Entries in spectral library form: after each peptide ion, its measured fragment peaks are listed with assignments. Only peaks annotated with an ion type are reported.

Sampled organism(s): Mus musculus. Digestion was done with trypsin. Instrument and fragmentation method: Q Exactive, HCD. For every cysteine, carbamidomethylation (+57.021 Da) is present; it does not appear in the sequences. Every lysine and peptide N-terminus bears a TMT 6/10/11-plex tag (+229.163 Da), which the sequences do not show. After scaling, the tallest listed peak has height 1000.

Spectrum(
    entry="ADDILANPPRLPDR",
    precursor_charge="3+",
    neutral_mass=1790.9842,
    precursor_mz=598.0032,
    masses=[112.0874,157.1088,158.0926,175.1192,185.1287,213.0872,230.1705,273.2126,301.2079,351.2145,368.7091,370.1740,387.1997,416.2344,425.7494,457.2300,482.2735,500.2841,531.2620,574.8323,579.3250,631.3731,644.3458,676.3773,688.8863,729.4354,736.4106,757.4299,809.4431,828.4662,832.4785,833.4633,942.5090,947.5084,1018.5490],
    heights=[103,40,123,1000,31,29,413,46,62,24,37,22,81,162,111,34,23,69,661,22,30,89,402,106,49,31,108,194,115,122,30,142,88,45,38],
    ann=["Imm-R-NH3","y1-H2O","y1-NH3","y1","LA internal","PD internal","tag ion","a1","b1","PPR internal","y6-NH3++","y3-NH3","y3","b2","y7++","DDIL internal","y4-H2O","y4","b3","y10++","PRLPD internal","y11++","b4","PPRLPD internal","y12++","a5","y6-NH3","b5","b13++","b6","y7-H2O","y7-NH3","b7","y8-NH3","y9-NH3"]
)
How sure: very strong